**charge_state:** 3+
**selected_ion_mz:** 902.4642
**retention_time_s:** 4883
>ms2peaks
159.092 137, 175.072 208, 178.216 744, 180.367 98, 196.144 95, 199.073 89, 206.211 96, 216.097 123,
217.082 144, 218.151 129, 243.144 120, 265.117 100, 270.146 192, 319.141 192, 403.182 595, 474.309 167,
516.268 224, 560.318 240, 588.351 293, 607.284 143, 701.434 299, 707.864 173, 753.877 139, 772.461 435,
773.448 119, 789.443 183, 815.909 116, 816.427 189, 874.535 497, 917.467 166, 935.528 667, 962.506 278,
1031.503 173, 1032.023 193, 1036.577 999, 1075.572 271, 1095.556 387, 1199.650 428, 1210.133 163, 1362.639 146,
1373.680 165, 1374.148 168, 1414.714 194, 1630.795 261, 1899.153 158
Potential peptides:
  SSIDIKNGFISESQYTYALNKQAK [secure]
Backbone bonds with an ion: 15 of 23; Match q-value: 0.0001; Organism: Macaca mulatta; Residues the ladder does not order: I3-D4, N7-F9, S11-E12, S13-Q14, K21-Q22, A23-K24
Peak labels:
y(2)	218.151
y(4)	474.309
y(5)	588.351
y(6)	701.434
y(7)	772.461
y(8)	935.528
y(9)	1036.577
y(10)	1199.650
y(12)	1414.714
y(12)^2+	707.864
y(14)	1630.795
y(14)^2+	815.909
y(18)^2+	1031.503
y(19)^2+	1095.556
b(2)	175.072
b(4)	403.182
b(5)	516.268
b(9)	962.506
b(10)	1075.572
b(14)^2+	753.877
b(3)-18	270.146
int(SE-18)	199.073
int(SQ)	216.097
int(SE)	217.082
int(KN)	243.144
int(YT)	265.117
int(NGF)	319.141

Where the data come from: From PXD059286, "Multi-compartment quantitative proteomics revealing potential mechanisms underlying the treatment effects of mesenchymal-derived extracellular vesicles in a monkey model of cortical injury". Source species: Macaca mulatta. Conditions of this sample: material: depleted plasma; health: cortical injury of primary motor cortex; time: 14 days after injury (before second infusion). Proteolysis: trypsin. Note that the data were acquired on Orbitrap Fusion Lumos with HCD fragmentation.